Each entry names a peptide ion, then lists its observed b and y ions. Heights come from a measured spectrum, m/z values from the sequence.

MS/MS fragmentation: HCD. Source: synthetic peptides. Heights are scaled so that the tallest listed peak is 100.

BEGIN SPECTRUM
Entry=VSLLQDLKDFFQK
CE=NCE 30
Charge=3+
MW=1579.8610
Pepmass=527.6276
mass, rel_int, annotation
147.113, 10.2, y1
187.108, 22.6, b2
275.171, 6.1, y2
300.192, 2.4, b3
406.719, 1.8, y6^2
422.240, 5.2, y3
463.261, 6.4, y7^2
520.774, 2.6, y8^2
569.308, 11.3, y4
584.803, 19.4, y9^2
641.346, 52.8, y10^2
656.361, 0.6, b6
684.335, 13.1, y5
697.888, 50.8, y11^2
741.404, 100.0, y12^2
812.430, 10.1, y6
925.514, 9.5, y7
1040.541, 17.9, y8
1168.600, 8.7, y9
1281.684, 3.5, y10
END SPECTRUM

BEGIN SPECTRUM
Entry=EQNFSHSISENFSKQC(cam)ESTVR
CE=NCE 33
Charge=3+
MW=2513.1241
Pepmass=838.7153
mass, rel_int, annotation
175.119, 42.2, y1
258.108, 28.9, b2
274.187, 5.7, y2
372.151, 9.8, b3
372.159, 9.8, b6^2
375.235, 6.1, y3
462.267, 29.4, y4
504.251, 56.4, y8^2
519.220, 5.3, b4
547.767, 14.2, y9^2
591.310, 20.5, y5
621.301, 9.8, y10^2
678.322, 16.5, y11^2
743.311, 7.1, b6
751.340, 68.6, y6
786.360, 27.3, y13^2
842.902, 10.0, y14^2
879.399, 100.0, y7
882.403, 6.3, b15^2
886.418, 32.0, y15^2
943.427, 9.4, b8
954.947, 34.2, y16^2
998.463, 35.1, y17^2
1007.494, 38.4, y8
1071.997, 18.7, y18^2
1094.526, 50.0, y9
1129.019, 19.8, y19^2
1159.501, 7.3, b10
1241.594, 11.6, y10
1273.544, 9.9, b11
1355.637, 10.4, y11
1571.712, 13.0, y13
END SPECTRUM

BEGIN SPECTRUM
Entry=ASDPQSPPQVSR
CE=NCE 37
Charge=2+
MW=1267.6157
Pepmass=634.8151
mass, rel_int, annotation
159.076, 3.0, b2
175.119, 4.4, y1
262.151, 8.0, y2
274.103, 3.1, b3
342.195, 12.9, y6^2
361.219, 4.5, y3
371.156, 2.2, b4
385.711, 0.5, y7^2
449.741, 0.4, y8^2
489.278, 4.7, y4
498.267, 11.9, y9^2
499.215, 1.9, b5
586.247, 2.5, b6
586.331, 17.1, y5
683.383, 100.0, y6
770.416, 73.6, y7
898.474, 15.0, y8
995.527, 19.5, y9
1110.554, 0.7, y10
END SPECTRUM

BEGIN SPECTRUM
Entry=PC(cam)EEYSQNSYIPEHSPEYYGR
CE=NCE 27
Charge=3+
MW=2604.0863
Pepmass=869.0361
mass, rel_int, annotation
258.091, 34.6, b2
387.133, 17.9, b3
504.730, 9.2, y8^2
516.176, 21.6, b4
558.267, 8.8, y4
617.778, 91.3, y10^2
674.320, 10.6, y11^2
679.239, 10.2, b5
784.362, 30.2, y6
799.368, 9.2, y13^2
871.394, 21.2, y7
963.935, 12.7, y16^2
1095.405, 11.2, b9
1109.987, 13.2, y18^2
1174.509, 12.7, y19^2
1234.549, 100.0, y10
1254.524, 10.0, y20^2
1371.552, 9.8, b11
END SPECTRUM

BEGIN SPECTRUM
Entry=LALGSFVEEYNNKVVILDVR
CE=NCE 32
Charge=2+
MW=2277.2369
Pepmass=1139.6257
mass, rel_int, annotation
175.119, 12.7, y1
185.128, 9.7, b2
274.187, 100.0, y2
355.234, 1.7, b4
389.214, 15.9, y3
442.266, 2.7, b5
502.298, 16.2, y4
589.334, 6.5, b6
615.382, 25.9, y5
688.403, 7.7, b7
714.451, 28.2, y6
795.928, 6.3, y13^2
813.519, 17.3, y7
817.445, 4.9, b8
845.462, 5.1, y14^2
918.996, 6.6, y15^2
941.614, 8.9, y8
962.512, 2.6, y16^2
991.023, 11.5, y17^2
1047.565, 7.0, y18^2
1055.657, 8.9, y9
1109.551, 1.8, b10
1169.700, 16.2, y10
1332.763, 19.1, y11
1461.806, 11.7, y12
1564.801, 2.6, b14
1590.849, 13.9, y13
1689.917, 6.3, y14
END SPECTRUM

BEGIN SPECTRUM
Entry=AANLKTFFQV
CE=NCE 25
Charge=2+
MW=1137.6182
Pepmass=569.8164
mass, rel_int, annotation
118.086, 35.8, y1
143.081, 63.6, b2
246.145, 60.3, y2
257.124, 68.9, b3
370.208, 42.5, b4
373.713, 3.6, b7^2
393.213, 18.4, y3
447.248, 38.5, b8^2
498.303, 8.3, b5
498.779, 6.6, y8^2
511.277, 53.6, b9^2
534.298, 1.0, y9^2
540.282, 2.4, y4
599.351, 11.3, b6
641.329, 5.1, y5
746.420, 53.4, b7
769.424, 41.3, y6
882.508, 14.7, y7
893.488, 100.0, b8
996.551, 26.6, y8
1021.547, 29.1, b9
1067.588, 1.6, y9
END SPECTRUM

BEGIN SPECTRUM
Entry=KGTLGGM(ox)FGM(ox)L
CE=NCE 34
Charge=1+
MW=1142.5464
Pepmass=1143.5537
mass, rel_int, annotation
186.124, 16.6, b2
279.137, 44.9, y2
336.159, 36.4, y3
400.255, 75.0, b4
457.277, 77.0, b5
483.227, 76.7, y4
514.298, 100.0, b6
661.334, 73.3, b7
808.402, 81.5, b8
865.424, 47.8, b9
1012.459, 34.6, b10
END SPECTRUM

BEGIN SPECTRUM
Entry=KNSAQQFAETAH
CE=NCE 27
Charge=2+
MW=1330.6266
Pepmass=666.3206
mass, rel_int, annotation
156.077, 100.0, y1
227.114, 18.8, y2
243.145, 6.2, b2
328.162, 17.4, y3
330.177, 2.9, b3
401.214, 2.5, b4
402.704, 1.4, b7^2
438.222, 1.9, b8^2
457.204, 9.1, y4
528.241, 14.5, y5
529.273, 5.2, b5
553.267, 1.5, b10^2
602.273, 3.7, y11^2
657.331, 42.6, b6
675.310, 17.2, y6
803.368, 10.9, y7
804.400, 9.4, b7
875.437, 8.6, b8
931.427, 9.5, y8
1002.464, 7.7, y9
1004.480, 11.8, b9
1089.496, 17.2, y10
1105.527, 9.8, b10
1176.564, 35.8, b11
1203.539, 18.1, y11
END SPECTRUM

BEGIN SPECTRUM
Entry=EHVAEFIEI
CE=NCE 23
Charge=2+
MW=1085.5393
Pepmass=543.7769
mass, rel_int, annotation
132.102, 44.7, y1
261.145, 33.4, y2
413.708, 12.2, b7^2
478.230, 19.5, b8^2
566.257, 14.9, b5
713.325, 84.5, b6
826.409, 100.0, b7
955.452, 71.7, b8
END SPECTRUM

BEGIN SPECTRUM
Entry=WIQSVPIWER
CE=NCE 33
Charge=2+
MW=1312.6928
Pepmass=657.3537
mass, rel_int, annotation
175.119, 11.0, y1
300.171, 18.7, b2
304.162, 2.8, y2
350.692, 7.7, y5^2
400.227, 0.7, y6^2
428.229, 7.7, b3
490.241, 7.5, y3
515.261, 2.6, b4
603.325, 2.6, y4
614.330, 0.6, b5
700.378, 100.0, y5
799.446, 12.9, y6
886.478, 47.0, y7
1014.537, 77.6, y8
1127.621, 10.8, y9
END SPECTRUM

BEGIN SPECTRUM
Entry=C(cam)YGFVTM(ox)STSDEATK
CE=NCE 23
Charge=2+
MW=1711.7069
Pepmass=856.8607
mass, rel_int, annotation
147.113, 4.4, y1
248.160, 7.9, y2
324.101, 30.1, b2
381.123, 47.4, b3
448.240, 6.8, y4
528.191, 44.5, b4
627.260, 33.1, b5
695.314, 8.9, y13^2
751.347, 5.7, y7
838.379, 41.4, y8
875.343, 16.3, b7
985.414, 27.6, y9
1086.462, 100.0, y10
1185.530, 55.3, y11
1332.599, 5.3, y12
1389.620, 35.4, y13
END SPECTRUM